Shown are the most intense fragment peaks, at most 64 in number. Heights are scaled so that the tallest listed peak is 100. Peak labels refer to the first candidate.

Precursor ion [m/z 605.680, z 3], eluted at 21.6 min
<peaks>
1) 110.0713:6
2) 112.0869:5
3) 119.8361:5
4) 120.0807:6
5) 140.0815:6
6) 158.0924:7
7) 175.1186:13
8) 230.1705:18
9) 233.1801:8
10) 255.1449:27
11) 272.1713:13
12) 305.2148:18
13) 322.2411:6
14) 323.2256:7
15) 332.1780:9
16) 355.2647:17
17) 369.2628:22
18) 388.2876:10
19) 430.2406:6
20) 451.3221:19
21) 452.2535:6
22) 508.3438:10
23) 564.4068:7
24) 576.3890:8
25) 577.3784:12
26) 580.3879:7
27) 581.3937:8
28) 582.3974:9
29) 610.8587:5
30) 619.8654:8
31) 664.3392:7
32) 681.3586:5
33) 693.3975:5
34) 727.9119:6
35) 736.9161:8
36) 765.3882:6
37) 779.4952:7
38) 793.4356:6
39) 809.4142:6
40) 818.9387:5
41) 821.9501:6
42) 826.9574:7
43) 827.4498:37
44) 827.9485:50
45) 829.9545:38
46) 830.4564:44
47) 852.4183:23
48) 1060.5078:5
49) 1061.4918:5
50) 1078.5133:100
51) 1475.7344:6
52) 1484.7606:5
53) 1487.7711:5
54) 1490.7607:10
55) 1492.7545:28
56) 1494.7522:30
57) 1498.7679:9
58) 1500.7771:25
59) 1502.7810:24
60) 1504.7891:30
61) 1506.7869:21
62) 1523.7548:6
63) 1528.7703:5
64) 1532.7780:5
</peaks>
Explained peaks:
1078.5133 y10
255.1449 y2-NH3
852.4183 y8
369.2628 b1++
305.2148 whole tag
272.1713 y2
175.1186 y1
619.8654 b6++
736.9161 b8++
664.3392 y6
158.0924 y1-NH3
120.0807 immonium F
765.3882 y7
727.9119 b8-H2O++
430.2406 y4
610.8587 b6-H2O++
112.0869 immonium R-NH3
1061.4918 y10-NH3
693.3975 b7++
1060.5078 y10-H2O
Candidate sequences: {"(+304.21)-K(+304.21)PESTSFSAPR": "very high, 99%"}
Mods: a TMTpro tag on the N-terminus and a TMTpro tag on K1
Calculated monoisotopic mass: 1814.0183 Da
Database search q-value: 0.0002
Protein: HAUS augmin-like complex subunit 8 (HAUS8, Q9BT25)
Position in protein: 126-136
Taxon: Homo sapiens
Order taken from the database: P2-E3

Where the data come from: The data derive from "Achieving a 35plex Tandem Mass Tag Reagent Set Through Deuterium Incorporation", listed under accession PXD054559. The biological source of the sample is Homo sapiens. Sample details: material: cells. Cleavage enzyme: trypsin. Fragmentation by HCD.